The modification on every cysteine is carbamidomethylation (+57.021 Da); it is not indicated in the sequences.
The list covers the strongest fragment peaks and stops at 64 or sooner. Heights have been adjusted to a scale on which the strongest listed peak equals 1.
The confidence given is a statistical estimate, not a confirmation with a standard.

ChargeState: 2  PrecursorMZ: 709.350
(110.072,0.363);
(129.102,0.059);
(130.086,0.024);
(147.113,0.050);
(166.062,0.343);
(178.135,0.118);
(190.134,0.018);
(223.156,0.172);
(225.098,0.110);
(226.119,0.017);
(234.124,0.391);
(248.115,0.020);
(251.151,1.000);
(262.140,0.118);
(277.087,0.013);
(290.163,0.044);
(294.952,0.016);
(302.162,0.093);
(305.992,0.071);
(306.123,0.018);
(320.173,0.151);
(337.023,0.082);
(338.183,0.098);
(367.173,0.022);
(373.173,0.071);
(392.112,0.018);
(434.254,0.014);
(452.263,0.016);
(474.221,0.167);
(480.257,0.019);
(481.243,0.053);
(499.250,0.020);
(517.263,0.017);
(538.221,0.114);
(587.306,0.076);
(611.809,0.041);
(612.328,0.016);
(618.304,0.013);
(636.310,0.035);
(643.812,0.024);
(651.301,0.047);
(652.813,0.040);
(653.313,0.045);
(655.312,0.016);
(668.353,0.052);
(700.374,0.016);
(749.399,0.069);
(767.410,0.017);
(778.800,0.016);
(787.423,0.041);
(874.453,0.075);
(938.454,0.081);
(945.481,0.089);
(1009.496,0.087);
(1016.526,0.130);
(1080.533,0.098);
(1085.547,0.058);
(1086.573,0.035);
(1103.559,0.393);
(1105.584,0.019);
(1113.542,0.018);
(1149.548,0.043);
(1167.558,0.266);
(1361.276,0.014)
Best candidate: IHSAASSLIM(ox)EDK, 0.90
Modifications: oxidation on M10
Chemical formula: C59H100N16O22S
Calculated monoisotopic mass: 1416.6919 Da
Matched intensity: 71%
Backbone bonds with an ion: 9 of 12
Protein match: E3 ubiquitin-protein ligase SH3RF2 (SH3RF2, Q8TEC5)
Position in protein: 593-605
Protein's organism: Homo sapiens
Order not fixed by the main ion series: S6-L8, M10-E11
Explained peaks:
147.113 y1
262.140 y2
538.221 y4
651.301 y5
938.454 y8
1009.496 y9
1080.533 y10
1167.558 y11
652.813 y12^2
251.151 b2
338.183 b3
480.257 b5
767.410 b8
636.310 b12^2
129.102 y1-H2O
130.086 y1-NH3
373.173 y3-H2O
474.221 y4-CH4SO
587.306 y5-CH4SO
787.423 y7-CH4SO
874.453 y8-CH4SO
1016.526 y10-CH4SO
1103.559 y11-CH4SO
1149.548 y11-H2O
643.812 y12-H2O^2
320.173 b3-H2O
749.399 b8-H2O
223.156 a2
452.263 a5
225.098 internal-HS
277.087 internal-M(ox)E
367.173 internal-HSAA
392.112 internal-M(ox)ED
110.072 H immonium
653.313 y12^2 iso1

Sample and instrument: The sample is from Homo sapiens. Fragmentation type: HCD.